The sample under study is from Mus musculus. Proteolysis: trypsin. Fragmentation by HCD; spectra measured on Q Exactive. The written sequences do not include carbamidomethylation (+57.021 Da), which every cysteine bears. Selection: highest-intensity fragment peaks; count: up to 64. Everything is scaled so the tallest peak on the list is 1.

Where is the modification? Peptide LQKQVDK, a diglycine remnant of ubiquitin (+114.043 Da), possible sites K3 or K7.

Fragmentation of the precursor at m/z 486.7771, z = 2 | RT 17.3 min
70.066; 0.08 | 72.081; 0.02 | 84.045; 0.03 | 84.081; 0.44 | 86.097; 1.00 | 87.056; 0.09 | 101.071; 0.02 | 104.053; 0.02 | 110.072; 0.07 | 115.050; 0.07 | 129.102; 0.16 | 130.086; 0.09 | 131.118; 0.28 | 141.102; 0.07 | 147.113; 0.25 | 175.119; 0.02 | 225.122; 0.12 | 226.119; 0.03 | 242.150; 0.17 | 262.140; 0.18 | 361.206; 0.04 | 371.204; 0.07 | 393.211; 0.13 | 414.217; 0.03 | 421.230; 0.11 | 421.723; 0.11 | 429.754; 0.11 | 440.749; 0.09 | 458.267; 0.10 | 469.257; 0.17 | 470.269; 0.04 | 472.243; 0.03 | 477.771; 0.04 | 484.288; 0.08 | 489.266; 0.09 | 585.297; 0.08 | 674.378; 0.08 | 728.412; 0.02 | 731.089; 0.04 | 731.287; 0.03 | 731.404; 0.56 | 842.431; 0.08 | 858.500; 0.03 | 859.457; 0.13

K3 carries the modification: LQK[+114.0429]QVDK. There is a fit between y1 at 147.113, y2 at 262.140 and y4 at 489.266 and K3, and none between y1 at 147.113, y2 at 262.140 and y4 at 489.266 and K7.

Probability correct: 99%
Explained peaks:
- imm. V, 72.081
- imm. Q-NH3, 84.045
- imm. K-NH3, 84.081
- imm. L/I, 86.097
- imm. Q, 101.071
- y1-H2O, 129.102
- y1-NH3, 130.086
- y1, 147.113
- b2-NH3, 225.122
- b2, 242.150
- y2, 262.140
- y3, 361.206
- internal-QK[+114.0429], 371.204
- y6-H2O++, 421.230
- y6-NH3++, 421.723
- internal-K[+114.0429]QV, 470.269
- y4-NH3, 472.243
- p-H2O++, 477.771
- b3, 484.288
- y4, 489.266
- internal-K[+114.0429]QVD, 585.297
- y5, 731.404
- y6-NH3, 842.431
- y6, 859.457